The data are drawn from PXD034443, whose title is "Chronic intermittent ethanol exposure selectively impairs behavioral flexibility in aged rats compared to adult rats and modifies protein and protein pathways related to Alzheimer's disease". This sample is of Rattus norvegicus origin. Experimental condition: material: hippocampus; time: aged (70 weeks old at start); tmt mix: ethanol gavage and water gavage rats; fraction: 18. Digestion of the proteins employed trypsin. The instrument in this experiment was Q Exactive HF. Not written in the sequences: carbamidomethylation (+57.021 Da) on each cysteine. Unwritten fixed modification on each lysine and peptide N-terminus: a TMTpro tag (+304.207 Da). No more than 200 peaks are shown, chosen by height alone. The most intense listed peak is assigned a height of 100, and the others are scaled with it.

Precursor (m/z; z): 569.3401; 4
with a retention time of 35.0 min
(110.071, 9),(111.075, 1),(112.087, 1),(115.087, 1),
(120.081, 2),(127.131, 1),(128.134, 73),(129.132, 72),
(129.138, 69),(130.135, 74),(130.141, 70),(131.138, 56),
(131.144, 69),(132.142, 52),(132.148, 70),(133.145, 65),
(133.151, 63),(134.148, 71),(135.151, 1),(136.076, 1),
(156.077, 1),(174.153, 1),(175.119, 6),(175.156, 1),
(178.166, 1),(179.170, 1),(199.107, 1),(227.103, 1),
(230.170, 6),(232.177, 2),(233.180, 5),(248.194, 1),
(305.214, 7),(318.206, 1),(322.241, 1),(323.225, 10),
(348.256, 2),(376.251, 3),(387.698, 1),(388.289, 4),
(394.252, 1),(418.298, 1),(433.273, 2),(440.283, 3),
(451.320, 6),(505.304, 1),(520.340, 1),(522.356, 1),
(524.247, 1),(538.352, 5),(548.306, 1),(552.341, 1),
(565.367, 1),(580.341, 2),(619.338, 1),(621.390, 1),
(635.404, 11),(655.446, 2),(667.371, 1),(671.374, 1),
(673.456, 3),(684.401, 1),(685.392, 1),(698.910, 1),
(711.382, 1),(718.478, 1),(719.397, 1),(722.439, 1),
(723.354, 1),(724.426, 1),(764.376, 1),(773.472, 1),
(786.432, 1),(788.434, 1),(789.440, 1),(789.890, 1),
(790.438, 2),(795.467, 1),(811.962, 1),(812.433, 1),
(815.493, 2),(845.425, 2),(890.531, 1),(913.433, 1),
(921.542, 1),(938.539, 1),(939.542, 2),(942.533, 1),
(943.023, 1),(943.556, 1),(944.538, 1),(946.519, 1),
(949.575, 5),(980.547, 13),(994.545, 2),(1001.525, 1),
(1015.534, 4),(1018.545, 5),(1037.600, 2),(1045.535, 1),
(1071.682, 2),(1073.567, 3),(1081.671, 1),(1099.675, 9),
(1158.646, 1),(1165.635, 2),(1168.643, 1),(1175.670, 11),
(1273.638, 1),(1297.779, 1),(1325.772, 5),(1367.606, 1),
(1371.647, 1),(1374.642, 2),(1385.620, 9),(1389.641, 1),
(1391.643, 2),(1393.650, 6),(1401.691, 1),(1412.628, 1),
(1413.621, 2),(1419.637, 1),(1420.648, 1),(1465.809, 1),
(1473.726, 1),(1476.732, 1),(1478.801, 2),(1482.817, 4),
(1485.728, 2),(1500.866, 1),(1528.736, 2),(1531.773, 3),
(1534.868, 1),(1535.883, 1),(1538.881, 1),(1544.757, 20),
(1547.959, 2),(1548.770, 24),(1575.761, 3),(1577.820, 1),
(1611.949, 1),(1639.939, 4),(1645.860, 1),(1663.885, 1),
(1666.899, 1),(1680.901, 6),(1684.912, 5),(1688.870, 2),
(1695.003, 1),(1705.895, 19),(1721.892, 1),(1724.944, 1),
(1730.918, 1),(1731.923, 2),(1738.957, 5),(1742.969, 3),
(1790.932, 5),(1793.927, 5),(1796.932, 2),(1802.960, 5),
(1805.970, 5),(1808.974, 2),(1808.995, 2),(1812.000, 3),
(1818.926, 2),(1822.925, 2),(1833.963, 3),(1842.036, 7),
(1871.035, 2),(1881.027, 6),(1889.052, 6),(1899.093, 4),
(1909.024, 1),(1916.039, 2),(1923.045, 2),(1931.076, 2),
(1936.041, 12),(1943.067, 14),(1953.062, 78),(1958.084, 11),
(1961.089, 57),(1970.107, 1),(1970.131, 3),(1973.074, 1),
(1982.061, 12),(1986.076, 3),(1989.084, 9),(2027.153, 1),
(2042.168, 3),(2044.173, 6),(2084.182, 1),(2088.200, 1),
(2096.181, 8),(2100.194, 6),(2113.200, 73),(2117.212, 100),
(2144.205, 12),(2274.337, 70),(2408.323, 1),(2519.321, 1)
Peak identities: 112.087 is R-NH3 immonium | 120.081 is F immonium | 127.131 is tag reporter | 128.134 is tag reporter | 129.132 is tag reporter | 129.138 is tag reporter | 130.135 is tag reporter | 130.141 is tag reporter | 131.138 is tag reporter | 131.144 is tag reporter | 132.142 is tag reporter | 132.148 is tag reporter | 133.145 is tag reporter | 133.151 is tag reporter | 134.148 is tag reporter | 135.151 is tag reporter | 305.214 is tag ion | 318.206 is y(3)^2+ | 348.256 is a(1) | 376.251 is b(1) | 433.273 is b(2) | 451.320 is y(1) | 520.340 is y(2)-H2O | 538.352 is y(2) | 552.341 is a(3) | 580.341 is b(3) | 635.404 is y(3) | 667.371 is b(4) | 698.910 is b(8)^2+ | 811.962 is b(10)-NH3^2+ | 921.542 is y(11)^2+ | 949.575 is y(6) | 1071.682 is a(5) | 1081.671 is b(5)-H2O | 1099.675 is b(5) | 1158.646 is y(8)-NH3 | 1175.670 is y(8) | 1297.779 is a(7) | 1325.772 is b(7) | 1611.949 is a(10) | 1639.939 is b(10) | 1695.003 is y(10) | 1899.093 is y(12) | 2274.337 is precursor
Call: AGFSKPEASRPSK
Estimated confidence: 90%
Mods: only the fixed ones
Molecular formula: C83[13C]21H171N21[15N]6O28
Precursor error: -0.0 ppm
Cleavages seen: 10 of 12
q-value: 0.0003
Protein's organism: Rattus norvegicus
Precursor neutral mass: 2273.331 Da